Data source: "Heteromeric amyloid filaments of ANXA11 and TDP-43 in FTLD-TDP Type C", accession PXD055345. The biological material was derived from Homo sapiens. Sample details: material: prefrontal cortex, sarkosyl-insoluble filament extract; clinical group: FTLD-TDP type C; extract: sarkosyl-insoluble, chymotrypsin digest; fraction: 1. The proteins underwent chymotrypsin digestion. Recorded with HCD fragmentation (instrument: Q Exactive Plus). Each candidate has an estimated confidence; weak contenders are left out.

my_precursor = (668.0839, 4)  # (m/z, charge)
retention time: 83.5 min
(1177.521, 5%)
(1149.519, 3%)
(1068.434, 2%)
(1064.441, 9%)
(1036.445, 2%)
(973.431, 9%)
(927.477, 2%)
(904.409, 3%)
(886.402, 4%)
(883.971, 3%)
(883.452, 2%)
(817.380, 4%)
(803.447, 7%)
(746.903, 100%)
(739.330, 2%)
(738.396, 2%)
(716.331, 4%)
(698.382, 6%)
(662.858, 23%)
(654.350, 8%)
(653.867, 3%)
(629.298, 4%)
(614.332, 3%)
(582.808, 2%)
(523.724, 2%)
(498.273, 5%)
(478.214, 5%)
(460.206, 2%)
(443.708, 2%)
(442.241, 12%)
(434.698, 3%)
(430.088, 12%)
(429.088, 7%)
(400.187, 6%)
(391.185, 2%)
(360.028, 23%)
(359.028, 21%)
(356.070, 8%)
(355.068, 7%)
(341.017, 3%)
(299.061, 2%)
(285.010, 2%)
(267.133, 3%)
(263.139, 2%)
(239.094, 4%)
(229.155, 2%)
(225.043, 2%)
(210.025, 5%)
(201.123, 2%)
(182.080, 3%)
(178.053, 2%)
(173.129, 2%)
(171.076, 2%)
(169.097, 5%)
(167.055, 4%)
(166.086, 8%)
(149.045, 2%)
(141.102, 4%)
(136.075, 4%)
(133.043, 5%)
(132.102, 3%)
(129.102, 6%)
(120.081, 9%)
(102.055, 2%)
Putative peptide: DARSQASTSC[+57.0215]LPAPPAESVARRVGW
Assignment confidence: very likely, 90%
Competing matches: none close
Theoretical neutral mass: 2668.3140 Da
Precursor mass error: -2.8 ppm
Matched intensity: 55%
Measured neutral mass: 2668.306 Da
Order taken from the database: D1-A6, P15-W25
Fragment ions: 746.903 [y14 2+], 662.858 [y12 2+], 442.241 [y12 3+], 1064.441 [b10], 654.350 [y12-NH3 2+], 803.447 [y15 2+], 698.382 [y13 2+], 400.187 [b8-H2O 2+], 498.273 [y14 3+], 1177.521 [b11], 133.043 [imm. C(cam)], 169.097 [internal-PA], 629.298 [b6], 141.102 [internal-PA-CO], 817.380 [b8], 716.331 [b7], 886.402 [b9-H2O], 614.332 [y11 2+], 904.409 [b9], 443.708 [b9-H2O 2+], 883.452 [y16 2+], 102.055 [imm. E], 738.396 [y14-NH3 2+], 523.724 [b10-H2O 2+], 1036.445 [a10]